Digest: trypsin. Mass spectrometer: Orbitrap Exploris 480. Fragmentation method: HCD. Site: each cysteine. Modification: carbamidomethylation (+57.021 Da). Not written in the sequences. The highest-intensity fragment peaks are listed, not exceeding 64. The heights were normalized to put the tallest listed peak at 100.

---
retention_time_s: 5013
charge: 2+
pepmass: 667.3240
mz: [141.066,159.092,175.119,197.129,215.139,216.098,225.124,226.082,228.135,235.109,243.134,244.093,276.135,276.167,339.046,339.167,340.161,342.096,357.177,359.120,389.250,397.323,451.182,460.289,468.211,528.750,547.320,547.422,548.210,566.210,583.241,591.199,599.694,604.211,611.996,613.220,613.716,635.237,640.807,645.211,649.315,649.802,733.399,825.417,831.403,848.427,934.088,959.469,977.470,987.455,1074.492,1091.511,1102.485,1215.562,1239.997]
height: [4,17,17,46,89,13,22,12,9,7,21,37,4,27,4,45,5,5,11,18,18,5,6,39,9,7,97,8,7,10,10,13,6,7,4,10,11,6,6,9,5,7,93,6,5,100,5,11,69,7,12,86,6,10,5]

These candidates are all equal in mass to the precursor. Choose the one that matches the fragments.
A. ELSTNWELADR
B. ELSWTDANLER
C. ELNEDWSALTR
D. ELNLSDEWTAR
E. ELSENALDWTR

C: ELNEDWSALTR. Matched b and y ions by option: 3 for A, 3 for B, 11 for C, 6 for D and 4 for E.

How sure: firm, 99%
Ion assignments:
| m/z | ion |
|---|---|
| 159.092 | imm W |
| 175.119 | y_1 |
| 215.139 | a_2 |
| 216.098 | int(NE-CO) |
| 225.124 | b_2-H2O |
| 226.082 | int(NE-H2O) |
| 228.135 | int(LN) |
| 243.134 | b_2 |
| 244.093 | int(NE) |
| 276.167 | y_2 |
| 339.167 | b_3-H2O |
| 357.177 | b_3 |
| 359.120 | int(NED) |
| 389.250 | y_3 |
| 460.289 | y_4 |
| 468.211 | b_4-H2O |
| 547.320 | y_5 |
| 583.241 | b_5-H2O |
| 733.399 | y_6 |
| 831.403 | y_7-NH3 |
| 848.427 | y_7 |
| 977.470 | y_8 |
| 1074.492 | y_9-NH3 |
| 1091.511 | y_9 |